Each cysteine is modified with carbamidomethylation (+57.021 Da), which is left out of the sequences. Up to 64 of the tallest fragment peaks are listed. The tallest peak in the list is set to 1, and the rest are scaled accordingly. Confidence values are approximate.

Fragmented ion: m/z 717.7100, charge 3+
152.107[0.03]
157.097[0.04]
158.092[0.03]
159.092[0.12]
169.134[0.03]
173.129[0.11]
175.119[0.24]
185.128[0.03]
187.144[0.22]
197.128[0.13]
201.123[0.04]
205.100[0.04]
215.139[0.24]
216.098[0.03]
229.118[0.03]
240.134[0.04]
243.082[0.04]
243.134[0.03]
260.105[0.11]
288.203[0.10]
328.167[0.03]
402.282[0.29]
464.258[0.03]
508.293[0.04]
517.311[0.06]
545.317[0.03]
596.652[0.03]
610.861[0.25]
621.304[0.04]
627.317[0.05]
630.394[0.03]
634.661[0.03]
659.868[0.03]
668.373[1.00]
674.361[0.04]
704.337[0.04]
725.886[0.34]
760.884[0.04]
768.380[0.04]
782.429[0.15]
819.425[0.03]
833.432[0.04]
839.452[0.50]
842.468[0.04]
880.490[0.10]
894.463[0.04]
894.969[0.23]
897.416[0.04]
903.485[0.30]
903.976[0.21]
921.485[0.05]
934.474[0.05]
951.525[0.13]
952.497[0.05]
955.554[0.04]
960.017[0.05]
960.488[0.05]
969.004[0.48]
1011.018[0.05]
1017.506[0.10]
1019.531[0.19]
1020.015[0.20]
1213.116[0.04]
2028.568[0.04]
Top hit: LTMQNLN(deam)DRLASYLDKVR (prob. 50%) / ITMQNLN(deam)DRLASYLDKVR (prob. 50%)
Precursor neutral mass: 2150.108 Da
Matched peaks (first sequence):
y1 +R	175.119
y3 +KV	402.282
y4 +D	517.311
y5 +L	630.394
y7 +SY	880.490
y8 +A	951.525
y10++ +RL	610.861
y11++ +D	668.373
y12++ +N(deam)	725.886
y13++ +L	782.429
y14++ +N	839.452
y15++ +Q	903.485
y16++ +M	969.004
y17++ +T	1019.531
b2 +LT	215.139
y1-NH3	158.092
y11-NH3++	659.868
y15-NH3++	894.969
y16-NH3++	960.488
y17-NH3++	1011.018
b2-H2O	197.128
b3-H2O	328.167
b11-H2O++	627.317
a2	187.144
int. LA	185.128
int. LN(deam)-CO	201.123
int. LN(deam)	229.118
int. MQ	260.105

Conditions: Taxon: Homo sapiens. Recorded for this sample: material: colon mucosa biopsy (sigmoid); clinical group: healthy control; method: nanoLC C18, Q Exactive Plus, positive DDA, label-free. For digestion, trypsin was used. Fragmented by HCD.